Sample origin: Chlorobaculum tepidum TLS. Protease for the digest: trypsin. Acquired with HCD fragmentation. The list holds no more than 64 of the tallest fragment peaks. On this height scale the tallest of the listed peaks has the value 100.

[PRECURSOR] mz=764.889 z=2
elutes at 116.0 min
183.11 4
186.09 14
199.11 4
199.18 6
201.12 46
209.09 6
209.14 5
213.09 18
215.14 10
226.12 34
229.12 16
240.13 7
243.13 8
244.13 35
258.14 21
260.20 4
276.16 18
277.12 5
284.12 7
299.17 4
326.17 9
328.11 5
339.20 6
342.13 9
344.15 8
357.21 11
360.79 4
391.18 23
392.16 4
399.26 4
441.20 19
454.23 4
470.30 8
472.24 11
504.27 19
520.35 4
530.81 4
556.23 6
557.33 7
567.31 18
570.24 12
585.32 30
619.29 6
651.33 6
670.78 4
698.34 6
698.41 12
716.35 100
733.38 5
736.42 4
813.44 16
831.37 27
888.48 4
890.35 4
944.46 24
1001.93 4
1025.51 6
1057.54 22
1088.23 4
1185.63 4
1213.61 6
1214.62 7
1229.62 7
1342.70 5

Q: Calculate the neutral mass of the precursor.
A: 1527.763 Da [(m/z − 1.00728) × 2].

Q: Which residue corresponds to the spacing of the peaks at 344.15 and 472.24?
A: The separation is 128.09, consistent with lysine (K) at residue mass 128.09.

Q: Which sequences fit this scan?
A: DIDKLIDPDIDEK (confidence 99%)

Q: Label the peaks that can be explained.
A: y(2) at 276.16; y(3) at 391.18; y(4) at 504.27; y(5) at 619.29; y(6) at 716.35; y(7) at 831.37; y(8) at 944.46; y(9) at 1057.54; y(10) at 1185.63; b(2) at 229.12; b(3) at 344.15; b(4) at 472.24; b(5) at 585.32; b(6) at 698.41; b(7) at 813.44; b(9) at 1025.51; y(2)-H2O at 258.14; y(6)-H2O at 698.34; b(4)-H2O at 454.23; b(5)-H2O at 567.31; a(2) at 201.12; a(5) at 557.33; int. DP at 213.09; int. DK at 244.13; int. IDP at 326.17; int. DPD at 328.11; int. IDK at 357.21; int. IDPD at 441.20; int. IDKL at 470.30; int. PDIDE at 570.24

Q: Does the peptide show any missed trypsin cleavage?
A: 1 in total, after K4.

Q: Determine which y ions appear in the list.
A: y2, y3, y4, y5, y6, y7, y8, y9 and y10.

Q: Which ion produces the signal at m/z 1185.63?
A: The ion y(10) accounts for m/z 1185.63: the last 10 residues (KLIDPDIDEK), charge 1+.

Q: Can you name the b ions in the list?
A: b2, b3, b4, b5, b6, b7 and b9.